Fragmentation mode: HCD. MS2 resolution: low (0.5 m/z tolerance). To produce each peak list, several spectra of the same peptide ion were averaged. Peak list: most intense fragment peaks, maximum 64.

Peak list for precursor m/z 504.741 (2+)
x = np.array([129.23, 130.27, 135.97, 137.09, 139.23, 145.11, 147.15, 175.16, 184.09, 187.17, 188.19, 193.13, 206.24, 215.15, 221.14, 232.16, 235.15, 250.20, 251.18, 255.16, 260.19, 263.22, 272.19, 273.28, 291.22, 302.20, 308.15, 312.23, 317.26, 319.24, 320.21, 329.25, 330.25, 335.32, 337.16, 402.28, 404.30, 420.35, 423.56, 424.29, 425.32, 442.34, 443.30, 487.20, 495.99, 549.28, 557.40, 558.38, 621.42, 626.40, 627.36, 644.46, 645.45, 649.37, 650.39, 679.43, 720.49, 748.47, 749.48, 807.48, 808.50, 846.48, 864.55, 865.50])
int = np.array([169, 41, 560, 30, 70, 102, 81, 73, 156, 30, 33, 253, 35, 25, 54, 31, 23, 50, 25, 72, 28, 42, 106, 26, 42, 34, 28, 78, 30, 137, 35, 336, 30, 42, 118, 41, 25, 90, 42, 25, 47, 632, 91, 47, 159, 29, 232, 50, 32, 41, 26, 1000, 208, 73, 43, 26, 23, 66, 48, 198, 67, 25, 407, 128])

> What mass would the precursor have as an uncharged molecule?
Take the m/z, subtract 1.00728, multiply what remains by 2, and you get 1007.467 Da.

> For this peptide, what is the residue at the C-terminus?
Arginine, i.e. R.

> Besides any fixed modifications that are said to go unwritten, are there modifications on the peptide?
Modifications to report: none.

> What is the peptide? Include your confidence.
GSGYSDLGPR, probability 99%

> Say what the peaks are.
135.97 [Y immonium], 145.11 [b2], 175.16 [y1], 184.09 [b3-18], 255.16 [y2-17], 272.19 [y2], 312.23 [y3-17], 329.25 [y3], 337.16 [a4], 404.30 [y7^2], 425.32 [y4-17], 442.34 [y4], 443.30 [y4 iso1], 495.99 [prec-18^2], 549.28 [b6-18], 557.40 [y5], 558.38 [y5 iso1], 626.40 [y6-18], 644.46 [y6], 645.45 [y6 iso1], 807.48 [y7], 808.50 [y7 iso1], 846.48 [y8-18], 864.55 [y8], 865.50 [y8 iso1]

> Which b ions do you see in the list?
b2.

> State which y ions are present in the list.
y1, y2, y3, y4, y5, y6, y7 and y8.

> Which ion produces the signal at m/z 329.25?
mz=329.25; ion=y3; description=the last 3 residues (GPR), charge 1+